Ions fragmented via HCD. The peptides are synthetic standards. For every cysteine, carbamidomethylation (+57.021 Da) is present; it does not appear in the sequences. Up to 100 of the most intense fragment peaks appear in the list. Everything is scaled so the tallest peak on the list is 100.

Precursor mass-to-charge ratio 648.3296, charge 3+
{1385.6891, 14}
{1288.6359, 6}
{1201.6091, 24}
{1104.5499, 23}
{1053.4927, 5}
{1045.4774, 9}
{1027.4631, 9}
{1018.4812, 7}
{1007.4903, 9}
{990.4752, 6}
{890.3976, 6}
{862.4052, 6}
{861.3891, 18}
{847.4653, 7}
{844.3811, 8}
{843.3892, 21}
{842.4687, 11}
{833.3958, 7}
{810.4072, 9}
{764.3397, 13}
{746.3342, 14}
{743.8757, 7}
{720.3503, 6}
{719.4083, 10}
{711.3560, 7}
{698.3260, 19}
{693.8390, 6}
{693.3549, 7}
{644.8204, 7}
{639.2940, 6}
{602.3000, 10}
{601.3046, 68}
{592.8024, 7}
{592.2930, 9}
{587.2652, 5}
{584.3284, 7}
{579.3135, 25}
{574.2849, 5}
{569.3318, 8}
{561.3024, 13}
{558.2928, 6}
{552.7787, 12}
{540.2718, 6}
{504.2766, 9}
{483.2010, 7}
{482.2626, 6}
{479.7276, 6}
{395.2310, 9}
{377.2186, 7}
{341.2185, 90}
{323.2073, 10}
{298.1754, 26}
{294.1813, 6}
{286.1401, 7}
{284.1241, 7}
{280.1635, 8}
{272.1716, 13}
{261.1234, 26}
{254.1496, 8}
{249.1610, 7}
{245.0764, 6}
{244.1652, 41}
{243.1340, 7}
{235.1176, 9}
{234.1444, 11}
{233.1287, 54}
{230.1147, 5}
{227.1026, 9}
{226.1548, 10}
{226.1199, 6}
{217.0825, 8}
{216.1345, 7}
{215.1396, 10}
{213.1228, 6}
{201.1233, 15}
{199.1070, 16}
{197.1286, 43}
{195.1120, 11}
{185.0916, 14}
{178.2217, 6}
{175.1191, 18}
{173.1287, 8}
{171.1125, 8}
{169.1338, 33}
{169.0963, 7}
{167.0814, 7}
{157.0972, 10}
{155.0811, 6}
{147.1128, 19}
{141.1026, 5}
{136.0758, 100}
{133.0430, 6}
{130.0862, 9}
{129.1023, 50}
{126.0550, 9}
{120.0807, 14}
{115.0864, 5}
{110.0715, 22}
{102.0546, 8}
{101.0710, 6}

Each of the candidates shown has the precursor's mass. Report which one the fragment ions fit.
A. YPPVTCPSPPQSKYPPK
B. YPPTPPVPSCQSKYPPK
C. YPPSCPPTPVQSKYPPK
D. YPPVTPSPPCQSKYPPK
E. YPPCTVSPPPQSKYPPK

It is D, YPPVTPSPPCQSKYPPK.

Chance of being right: 0.99
Identified fragments:
imm Q: 101.0710
y1-H2O: 129.1023
y1-NH3: 130.0862
imm C(cam): 133.0430
imm Y: 136.0758
y1: 147.1128
PS-CO internal: 157.0972
PS-H2O internal: 167.0814
PV-CO internal: 169.1338
y3++: 171.1125
VT-CO internal: 173.1287
PS internal: 185.0916
PP internal: 195.1120
PV internal: 197.1286
TP internal: 199.1070
VT internal: 201.1233
SK internal: 216.1345
y2-H2O: 226.1548
a2: 233.1287
y2: 244.1652
b2: 261.1234
PVT-H2O internal: 280.1635
TPS internal: 286.1401
PPV internal: 294.1813
PVT internal: 298.1754
y3-H2O: 323.2073
y3: 341.2185
PPVT internal: 395.2310
PVTPS internal: 482.2626
PPCQ internal: 483.2010
y4: 504.2766
y9++: 552.7787
b5: 558.2928
PPVTPS internal: 579.3135
y10++: 601.3046
y11++: 644.8204
PPCQSK internal: 698.3260
y6: 719.4083
b13++: 720.3503
y13++: 743.8757
PCQSKY internal: 764.3397
y7: 847.4653
y8-NH3: 990.4752
y8: 1007.4903
y9: 1104.5499
y10: 1201.6091
y11: 1288.6359
y12: 1385.6891